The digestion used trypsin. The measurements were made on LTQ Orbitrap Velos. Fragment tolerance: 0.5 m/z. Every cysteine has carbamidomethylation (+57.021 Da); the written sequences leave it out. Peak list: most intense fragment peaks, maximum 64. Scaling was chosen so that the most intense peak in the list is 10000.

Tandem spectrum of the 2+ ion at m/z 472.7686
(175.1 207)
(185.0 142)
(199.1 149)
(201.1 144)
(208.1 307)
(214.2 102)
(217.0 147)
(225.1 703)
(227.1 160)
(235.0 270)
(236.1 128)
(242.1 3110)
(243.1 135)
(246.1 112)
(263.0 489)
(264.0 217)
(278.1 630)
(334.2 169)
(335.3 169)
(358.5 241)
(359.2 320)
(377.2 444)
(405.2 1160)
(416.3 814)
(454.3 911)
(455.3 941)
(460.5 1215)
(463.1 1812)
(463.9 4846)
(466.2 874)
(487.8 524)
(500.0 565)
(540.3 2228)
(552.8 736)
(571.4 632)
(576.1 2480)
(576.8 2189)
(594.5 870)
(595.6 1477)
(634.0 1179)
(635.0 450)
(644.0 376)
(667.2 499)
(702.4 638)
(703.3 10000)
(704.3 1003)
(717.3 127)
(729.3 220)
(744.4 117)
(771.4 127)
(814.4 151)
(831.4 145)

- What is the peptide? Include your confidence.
  LQYYVPR(+6.02)
Estimated probability: 99%
Could also be: none close

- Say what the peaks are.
  y2+ 278.1, y4+ 540.3, y5+ 703.3, y6++ 416.3, b2+ 242.1, b3+ 405.2, b5+ 667.2, y3-H2O+ 359.2, b2-NH3+ 225.1, precursor-H2O++ 463.9, y5+ 13C 704.3

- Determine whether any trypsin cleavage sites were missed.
  The peptide contains none.

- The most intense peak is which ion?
  m/z 703.3 = y5+; the last 5 residues (YYVPR), charge 1+.

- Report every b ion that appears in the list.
  b2, b3 and b5.